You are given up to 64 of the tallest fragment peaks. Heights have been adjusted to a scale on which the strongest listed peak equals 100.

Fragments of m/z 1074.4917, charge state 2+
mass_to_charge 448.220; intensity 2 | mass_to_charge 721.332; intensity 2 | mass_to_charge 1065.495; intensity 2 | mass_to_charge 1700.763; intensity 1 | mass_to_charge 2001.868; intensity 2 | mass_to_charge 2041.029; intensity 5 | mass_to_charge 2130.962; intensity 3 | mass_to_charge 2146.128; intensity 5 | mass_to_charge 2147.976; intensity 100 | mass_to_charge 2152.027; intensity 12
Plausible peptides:
1. AQFTAQVHHFMELC(cam)WDK | 0.90
Modifications: carbamidomethylation on C14
Explained intensity: 81%
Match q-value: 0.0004
Protein: Mitochondrial import inner membrane translocase subunit Tim8 B (Timm8b, P62077)
Species: Mus musculus
Fragment matches: 448.220 = b4+, 721.332 = y5+, 1065.495 = precursor-H2O++, 1700.763 = b14+, 2001.868 = b16+, 2147.976 = precursor+

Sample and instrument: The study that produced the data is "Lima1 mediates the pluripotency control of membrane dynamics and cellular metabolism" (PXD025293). The sample was obtained from Mus musculus. Recorded for this sample: treatment: proximity-dependent biotinylation of Lima1 interactors; extract: anti-biotin antibody enrichment of biotinylated peptides. The peptides result from digestion with trypsin. Spectrometer: timsTOF Pro. Note that fragments of known charge are reported as if singly charged.